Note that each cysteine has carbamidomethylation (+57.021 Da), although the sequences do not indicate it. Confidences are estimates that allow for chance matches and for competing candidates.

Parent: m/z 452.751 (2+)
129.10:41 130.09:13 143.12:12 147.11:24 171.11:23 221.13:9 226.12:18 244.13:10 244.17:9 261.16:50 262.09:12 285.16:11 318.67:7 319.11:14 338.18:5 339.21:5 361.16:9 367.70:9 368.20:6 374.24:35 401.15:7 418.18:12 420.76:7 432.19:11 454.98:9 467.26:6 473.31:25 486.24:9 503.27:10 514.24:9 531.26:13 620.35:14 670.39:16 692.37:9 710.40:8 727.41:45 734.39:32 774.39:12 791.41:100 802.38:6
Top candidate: LGNM(ox)VLNK
Certainty: 99%
Explained intensity: 85%; Protein match: Serine/threonine-protein kinase 40 (STK40, Q8N2I9); Residues: 200-207; Protein's organism: Homo sapiens
Fragment annotation:
- y7, 791.41
- y2, 261.16
- y7-CH4SO, 727.41
- y1-H2O, 129.10
- y3, 374.24
- y6, 734.39
- y4, 473.31
- y1, 147.11
- b2, 171.11
- y6-CH4SO, 670.39
- y5, 620.35
- GNM(ox) internal, 319.11
- y1-NH3, 130.09
- b5, 531.26
- NM(ox) internal, 262.09
- a2, 143.12
- y7-NH3, 774.39
- GNM(ox)V internal, 418.18
- b3, 285.16
- b4, 432.19
- y2-NH3, 244.13
- a5, 503.27
- b5-NH3, 514.24
- y6++, 367.70
- NM(ox)V internal, 361.16
- precursor-CH4SO++, 420.76
- b4-CH4SO, 368.20
- b5-CH4SO, 467.26

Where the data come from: organism=Homo sapiens. Enzyme used for proteolysis: trypsin. Precursors were fragmented using HCD.